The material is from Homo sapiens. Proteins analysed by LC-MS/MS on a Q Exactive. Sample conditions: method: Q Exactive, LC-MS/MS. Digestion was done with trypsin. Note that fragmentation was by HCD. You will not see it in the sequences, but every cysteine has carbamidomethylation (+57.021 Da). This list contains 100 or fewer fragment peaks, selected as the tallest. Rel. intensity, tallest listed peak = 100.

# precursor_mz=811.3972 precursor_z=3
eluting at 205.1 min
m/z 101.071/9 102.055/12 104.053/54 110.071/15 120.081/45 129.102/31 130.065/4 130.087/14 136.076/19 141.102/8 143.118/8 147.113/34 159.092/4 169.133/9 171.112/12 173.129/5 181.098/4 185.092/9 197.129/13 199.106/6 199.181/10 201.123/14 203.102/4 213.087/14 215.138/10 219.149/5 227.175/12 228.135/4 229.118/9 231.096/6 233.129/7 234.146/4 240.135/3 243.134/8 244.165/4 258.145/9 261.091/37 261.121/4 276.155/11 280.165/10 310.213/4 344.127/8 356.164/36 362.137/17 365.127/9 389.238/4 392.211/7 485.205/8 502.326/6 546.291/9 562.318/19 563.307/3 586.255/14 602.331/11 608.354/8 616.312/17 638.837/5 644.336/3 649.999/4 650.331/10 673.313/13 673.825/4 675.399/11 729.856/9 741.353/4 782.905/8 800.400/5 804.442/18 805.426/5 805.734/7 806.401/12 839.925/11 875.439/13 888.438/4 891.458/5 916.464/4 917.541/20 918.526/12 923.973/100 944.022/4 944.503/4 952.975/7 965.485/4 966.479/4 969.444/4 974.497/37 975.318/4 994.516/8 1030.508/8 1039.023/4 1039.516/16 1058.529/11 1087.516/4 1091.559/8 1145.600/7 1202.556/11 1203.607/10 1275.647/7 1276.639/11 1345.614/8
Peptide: (pyro)-QLMETPANEMTPTRFAEIIEK
P(correct): 0.99
Not ruled out: none in contention
Precursor mass error: -2.7 ppm; Cleavages seen: 10 of 20; From protein: Cytosol aminopeptidase (LAP3, P28838); Location: 201-221; Observed mass: 2431.170 Da
Ion assignments: y1 147.113 | y2 276.155 | y3 389.238 | y4 502.326 | y13 2+ 782.905 | y14 2+ 839.925 | y15 2+ 875.439 | y16 2+ 923.973 | y17 2+ 974.497 | y18 2+ 1039.023 | b3 356.164 | b4 485.205 | b5 586.255 | y1-H2O 129.102 | y1-NH3 130.087 | y2-H2O 258.145 | y17-H2O 2+ 965.485 | y18-NH3 2+ 1030.508 | a2 197.129 | p-NH3 3+ 805.734 | int(MET-H2O) 344.127 | int(MET) 362.137 | Imm-Q 101.071 | Imm-E 102.055 | Imm-M 104.053 | Imm-F 120.081